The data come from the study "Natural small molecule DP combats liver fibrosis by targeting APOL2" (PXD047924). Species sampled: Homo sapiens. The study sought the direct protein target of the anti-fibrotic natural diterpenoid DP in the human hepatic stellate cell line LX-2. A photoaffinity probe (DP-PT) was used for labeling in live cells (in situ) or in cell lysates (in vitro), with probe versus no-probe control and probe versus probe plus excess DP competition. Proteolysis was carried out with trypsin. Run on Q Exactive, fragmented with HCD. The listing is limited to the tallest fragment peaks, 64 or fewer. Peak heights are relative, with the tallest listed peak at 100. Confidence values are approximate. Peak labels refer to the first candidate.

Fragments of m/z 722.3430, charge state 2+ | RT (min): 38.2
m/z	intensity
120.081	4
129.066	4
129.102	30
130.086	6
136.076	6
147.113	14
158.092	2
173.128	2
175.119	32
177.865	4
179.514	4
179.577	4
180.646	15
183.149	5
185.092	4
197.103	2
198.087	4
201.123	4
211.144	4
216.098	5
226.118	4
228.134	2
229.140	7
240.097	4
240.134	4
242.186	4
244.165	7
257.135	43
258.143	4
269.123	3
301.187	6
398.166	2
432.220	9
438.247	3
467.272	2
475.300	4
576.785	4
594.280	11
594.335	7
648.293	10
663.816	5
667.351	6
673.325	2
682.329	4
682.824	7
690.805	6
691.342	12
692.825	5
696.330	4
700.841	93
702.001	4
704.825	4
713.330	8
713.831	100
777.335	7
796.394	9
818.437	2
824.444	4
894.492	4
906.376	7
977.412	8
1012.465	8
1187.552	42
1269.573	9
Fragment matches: 158.092 [y1-NH3], 175.119 [y1], 183.149 [int(PL-CO)], 211.144 [int(PL)], 229.140 [a2], 257.135 [b2], 432.220 [y3], 467.272 [b4], 594.280 [y10(2+)], 648.293 [y5], 663.816 [y11-NH3(2+)], 667.351 [b6], 713.831 [p-NH3(2+)], 777.335 [y6], 796.394 [b7], 906.376 [y7], 977.412 [y8], 1012.465 [b9], 1187.552 [y10], 1269.573 [b11]
Best hit: [Carbamyl]-GRPLAEESEQER, leaning
Observed mass: 1442.671 Da